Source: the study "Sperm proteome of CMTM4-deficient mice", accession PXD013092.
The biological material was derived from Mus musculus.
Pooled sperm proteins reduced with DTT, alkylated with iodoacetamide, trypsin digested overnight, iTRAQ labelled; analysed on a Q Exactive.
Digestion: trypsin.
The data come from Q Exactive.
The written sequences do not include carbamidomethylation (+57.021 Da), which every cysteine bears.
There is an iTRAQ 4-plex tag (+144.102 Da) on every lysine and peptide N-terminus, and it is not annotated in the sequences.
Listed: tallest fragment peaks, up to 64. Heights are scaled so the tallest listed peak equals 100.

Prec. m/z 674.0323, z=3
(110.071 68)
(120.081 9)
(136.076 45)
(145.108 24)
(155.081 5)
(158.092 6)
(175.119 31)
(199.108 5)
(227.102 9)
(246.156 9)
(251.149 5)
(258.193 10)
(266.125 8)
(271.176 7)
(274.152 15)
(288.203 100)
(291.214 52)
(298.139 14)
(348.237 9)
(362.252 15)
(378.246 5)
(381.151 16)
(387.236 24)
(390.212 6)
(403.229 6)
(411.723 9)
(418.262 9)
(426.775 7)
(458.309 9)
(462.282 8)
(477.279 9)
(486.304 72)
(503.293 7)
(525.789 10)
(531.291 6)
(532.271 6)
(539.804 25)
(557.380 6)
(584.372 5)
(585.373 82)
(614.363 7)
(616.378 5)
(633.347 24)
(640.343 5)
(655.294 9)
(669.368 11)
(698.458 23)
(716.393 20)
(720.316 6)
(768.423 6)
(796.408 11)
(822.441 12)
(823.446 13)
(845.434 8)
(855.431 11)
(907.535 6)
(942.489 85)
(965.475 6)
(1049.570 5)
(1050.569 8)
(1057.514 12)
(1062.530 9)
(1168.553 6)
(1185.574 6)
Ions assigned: 110.071 = Imm-H | 145.108 = cleaved tag | 158.092 = y1-NH3 | 175.119 = y1 | 199.108 = internal PE-CO | 227.102 = internal PE | 246.156 = a1 | 251.149 = internal IH | 266.125 = internal HQ | 271.176 = y2-NH3 | 274.152 = b1 | 288.203 = y2 | 298.139 = internal PEA | 381.151 = internal HQD | 387.236 = b2 | 403.229 = y3 | 418.262 = b6++ | 458.309 = a3 | 486.304 = b3 | 531.291 = b8-NH3++ | 532.271 = y4 | 539.804 = b8++ | 557.380 = a4 | 585.373 = b4 | 655.294 = internal PEALED | 698.458 = b5 | 716.393 = y6 | 845.434 = y7 | 942.489 = y8 | 1057.514 = y9 | 1168.553 = y10-NH3 | 1185.574 = y10
Candidate sequences: {"EIVVIHQDPEALEDIR": "99%"}
Modifications: only the fixed ones | Molecular formula: C86[13C]3H146N23[15N]O29 | Calculated mass: 2019.0759 Da | Share of listed intensity explained: 67% | Backbone bonds with an ion: 14 of 15 | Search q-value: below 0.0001 | Source protein: Isoleucine--tRNA ligase, cytoplasmic (Iars1, Q8BU30) | Location: 849-864 | Taxon: Mus musculus | Observed mass: 2019.075 Da